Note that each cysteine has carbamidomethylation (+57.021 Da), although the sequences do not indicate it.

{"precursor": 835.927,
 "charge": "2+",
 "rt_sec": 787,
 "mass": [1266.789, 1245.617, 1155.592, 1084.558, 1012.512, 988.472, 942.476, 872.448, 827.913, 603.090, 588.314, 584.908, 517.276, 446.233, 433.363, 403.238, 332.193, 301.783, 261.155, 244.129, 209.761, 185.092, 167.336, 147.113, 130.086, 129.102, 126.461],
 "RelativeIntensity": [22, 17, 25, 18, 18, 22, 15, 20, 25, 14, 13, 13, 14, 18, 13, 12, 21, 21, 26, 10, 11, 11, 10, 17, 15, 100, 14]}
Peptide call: KGIQEQDAAAAAANANK
Certainty: near certain, 99%
Alternative assignments: nothing close
Elemental formula: C68H115N23O26; Theoretical neutral mass: 1669.8384 Da; Matched intensity: 51%; Bond coverage: 8 of 16; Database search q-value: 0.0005; Stretches of unproven order: K1-D7
Assignments: y1-H2O (129.102) | y1-NH3 (130.086) | y1 (147.113) | y2-NH3 (244.129) | y2 (261.155) | y3 (332.193) | y4 (446.233) | y5 (517.276) | y6 (588.314) | y10 (872.448) | b10 (1012.512)

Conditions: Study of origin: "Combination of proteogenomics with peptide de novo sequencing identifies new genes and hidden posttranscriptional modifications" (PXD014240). The material is from Sordaria macrospora. The sample: strain: R19027 (wild type); genotype: wild type; genome: PRJNA391581; material: mycelium; time: 7 days; medium: BMM liquid medium; method: trypsin digestion, pH 8. enzyme=trypsin.